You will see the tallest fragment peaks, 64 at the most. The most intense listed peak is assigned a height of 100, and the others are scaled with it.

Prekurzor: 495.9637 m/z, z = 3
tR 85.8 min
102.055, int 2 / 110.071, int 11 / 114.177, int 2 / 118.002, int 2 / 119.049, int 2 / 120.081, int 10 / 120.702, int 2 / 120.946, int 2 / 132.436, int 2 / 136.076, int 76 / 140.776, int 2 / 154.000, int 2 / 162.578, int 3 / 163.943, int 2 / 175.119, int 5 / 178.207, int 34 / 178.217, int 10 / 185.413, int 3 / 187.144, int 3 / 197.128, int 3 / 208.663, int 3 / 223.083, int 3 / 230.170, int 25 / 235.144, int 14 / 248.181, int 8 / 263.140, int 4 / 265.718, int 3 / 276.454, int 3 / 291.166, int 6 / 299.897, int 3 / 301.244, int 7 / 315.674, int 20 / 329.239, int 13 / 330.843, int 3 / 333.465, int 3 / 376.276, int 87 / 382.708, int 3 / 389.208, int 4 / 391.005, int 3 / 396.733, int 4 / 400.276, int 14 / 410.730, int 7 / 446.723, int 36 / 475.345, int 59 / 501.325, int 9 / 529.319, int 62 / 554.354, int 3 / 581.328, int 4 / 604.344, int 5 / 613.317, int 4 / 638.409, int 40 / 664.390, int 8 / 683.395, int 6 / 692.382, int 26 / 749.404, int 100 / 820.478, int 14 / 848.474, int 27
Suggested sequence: (+229.16)-VAEYGVYVK(+229.16), probability 99%
PTMs: a TMT 6/10/11-plex tag on the N-terminus and a TMT 6/10/11-plex tag on K9
Monoisotopic mass: 1484.8645 Da
Matched intensity: 72%
Backbone bonds with an ion: 8 of 8
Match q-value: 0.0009
Neutral mass: 1484.869 Da
Stretches of unproven order: none
Fragment annotation: y1 = 376.28 | y2 = 475.35 | y3 = 638.41 | b1 = 329.24 | b2 = 400.28 | b3 = 529.32 | b4 = 692.38 | b5 = 749.40 | b6 = 848.47 | a1 = 301.24 | a3 = 501.33 | a4 = 664.39 | a6 = 820.48 | internal-VY-CO = 235.14 | internal-VY = 263.14 | immonium E = 102.06 | immonium Y = 136.08 | intact tag = 230.17

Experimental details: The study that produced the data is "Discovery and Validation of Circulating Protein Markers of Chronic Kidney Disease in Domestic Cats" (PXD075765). Organism: Felis catus. The proteins were cleaved with trypsin. Mass spectrometer: Orbitrap Fusion Lumos.